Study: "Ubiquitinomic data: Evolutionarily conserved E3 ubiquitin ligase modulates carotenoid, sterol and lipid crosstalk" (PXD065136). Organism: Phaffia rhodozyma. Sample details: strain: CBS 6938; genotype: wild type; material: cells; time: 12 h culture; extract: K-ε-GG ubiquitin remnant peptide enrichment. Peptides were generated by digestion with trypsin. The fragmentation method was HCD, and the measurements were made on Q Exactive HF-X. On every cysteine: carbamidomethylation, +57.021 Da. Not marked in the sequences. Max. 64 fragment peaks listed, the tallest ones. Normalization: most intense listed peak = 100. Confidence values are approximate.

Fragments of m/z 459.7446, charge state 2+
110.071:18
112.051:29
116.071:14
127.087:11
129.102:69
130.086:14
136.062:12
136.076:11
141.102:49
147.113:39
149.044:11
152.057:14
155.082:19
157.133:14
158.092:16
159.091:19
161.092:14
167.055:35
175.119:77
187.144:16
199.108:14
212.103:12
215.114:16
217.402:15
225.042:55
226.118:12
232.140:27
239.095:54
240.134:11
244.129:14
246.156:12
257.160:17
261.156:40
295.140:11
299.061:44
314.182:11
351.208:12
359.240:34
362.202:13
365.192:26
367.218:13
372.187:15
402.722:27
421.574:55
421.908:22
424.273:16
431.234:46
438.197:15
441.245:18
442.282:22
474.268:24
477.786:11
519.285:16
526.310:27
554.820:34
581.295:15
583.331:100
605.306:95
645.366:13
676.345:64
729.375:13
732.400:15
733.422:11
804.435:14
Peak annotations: 175.119: y1 +R, 246.156: y2 +A, 359.240: y3 +I, 474.268: y4 +D, 605.306: y5 +M, 676.345: y6 +A, 314.182: b2 +K(gg)A, 158.092: y1-NH3
Candidates:
  K(gg)AMDIAR, 99%
Modifications: a diglycine remnant of ubiquitin on K1 | Chemical formula: C37H67N13O12S | Calculated monoisotopic mass: 917.4753 Da | Backbone bonds with an ion: 6 of 6 | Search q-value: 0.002 | Protein match: Translocase of outer mitochondrial membrane complex, subunit TOM70/TOM72 (A0A0F7SFU9) | Protein positions: 610-616 | Protein's organism: Phaffia rhodozyma | Measured neutral mass: 917.475 Da | Order not fixed by the main ion series: none